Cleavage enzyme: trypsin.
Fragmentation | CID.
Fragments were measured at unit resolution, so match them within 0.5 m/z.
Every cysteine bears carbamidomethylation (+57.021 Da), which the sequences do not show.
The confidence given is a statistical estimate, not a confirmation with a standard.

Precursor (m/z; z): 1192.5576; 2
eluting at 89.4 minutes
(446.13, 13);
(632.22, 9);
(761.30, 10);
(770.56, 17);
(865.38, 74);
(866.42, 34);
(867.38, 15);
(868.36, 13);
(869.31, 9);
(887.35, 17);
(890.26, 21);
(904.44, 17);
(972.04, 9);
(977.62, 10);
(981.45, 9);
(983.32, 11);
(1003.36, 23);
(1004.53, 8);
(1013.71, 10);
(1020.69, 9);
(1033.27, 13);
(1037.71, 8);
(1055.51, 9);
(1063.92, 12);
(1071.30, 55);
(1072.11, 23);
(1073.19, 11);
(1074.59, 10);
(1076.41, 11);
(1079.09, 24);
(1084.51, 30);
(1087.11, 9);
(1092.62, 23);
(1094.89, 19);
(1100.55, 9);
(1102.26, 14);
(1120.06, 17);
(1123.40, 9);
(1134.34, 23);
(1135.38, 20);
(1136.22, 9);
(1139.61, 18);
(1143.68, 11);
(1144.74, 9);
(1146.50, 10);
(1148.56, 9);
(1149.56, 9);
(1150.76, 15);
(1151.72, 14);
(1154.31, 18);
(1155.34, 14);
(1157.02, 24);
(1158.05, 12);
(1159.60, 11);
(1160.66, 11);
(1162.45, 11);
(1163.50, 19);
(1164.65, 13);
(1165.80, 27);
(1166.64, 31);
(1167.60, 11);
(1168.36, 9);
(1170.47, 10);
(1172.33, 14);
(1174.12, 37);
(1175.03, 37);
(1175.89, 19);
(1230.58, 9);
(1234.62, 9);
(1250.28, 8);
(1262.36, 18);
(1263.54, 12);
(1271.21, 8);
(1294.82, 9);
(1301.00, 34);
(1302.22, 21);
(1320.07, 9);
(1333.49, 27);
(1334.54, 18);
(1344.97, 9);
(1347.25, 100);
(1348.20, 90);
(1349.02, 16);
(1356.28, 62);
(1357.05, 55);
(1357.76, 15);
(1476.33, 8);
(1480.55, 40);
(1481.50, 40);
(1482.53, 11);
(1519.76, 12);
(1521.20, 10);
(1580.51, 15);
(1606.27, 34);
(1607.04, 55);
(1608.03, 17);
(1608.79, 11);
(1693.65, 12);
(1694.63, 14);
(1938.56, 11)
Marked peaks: b5 or y4 446.13; y6 632.22; y7 761.30; b10-NH3 887.35; y8 890.26; b10 904.44; y9 1003.36; y9 M+1 1004.53; b11-H2O 1033.27; y20(2+) 1063.92; y21(2+) 1092.62; y10 1134.34; y10 M+1 1135.38; b13 1250.28; y11 1262.36; y11 M+1 1263.54; y12 1333.49; y12 M+1 1334.54; y13 1480.55; y13 M+1 1481.50; y15 1693.65; y15 M+1 1694.63; b19 or y18 1938.56
Peptide call: SLGSTGGMNVFAQMIEEADGLEK
Certainty: almost certain, 99%
Could also be: none found
Formula: C100H162N26O37S2
Explained intensity: 21%
Bond coverage: 11 of 22
Precursor neutral mass: 2383.101 Da
Residues the ladder does not order: S1-L2, S4-M8, N9-V10, A18-K23